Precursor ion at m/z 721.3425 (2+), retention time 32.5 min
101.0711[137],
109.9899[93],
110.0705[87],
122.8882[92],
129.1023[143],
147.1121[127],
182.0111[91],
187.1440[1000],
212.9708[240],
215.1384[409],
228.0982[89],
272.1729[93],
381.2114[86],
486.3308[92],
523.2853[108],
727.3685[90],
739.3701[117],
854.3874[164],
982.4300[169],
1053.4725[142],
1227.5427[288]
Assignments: 101.0711 imm Q; 129.1023 y1-H2O; 147.1121 y1; 187.1440 a2; 215.1384 b2; 381.2114 y3; 523.2853 y5; 854.3874 y8; 982.4300 y9; 1053.4725 y10; 1227.5427 y12
Best candidate: TLSSAQDSEAAFSK (0.99)
Modifications: none
Chemical formula: C60H96N16O25
Explained intensity: 72%
Bond coverage: 7 of 13
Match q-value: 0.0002
From protein: Telomeric repeat-binding factor 2 (TERF2, A0AAA9SI19)
Species: Bos taurus

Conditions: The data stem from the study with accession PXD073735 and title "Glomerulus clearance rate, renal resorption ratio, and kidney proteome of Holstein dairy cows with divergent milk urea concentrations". The material is from Bos taurus. Conditions of this sample: strain: German Holstein; material: kidney cortex and medulla; medium: total mixed ration, 15% crude protein. Protein digestion was performed with trypsin. MS/MS acquired on Q Exactive HF.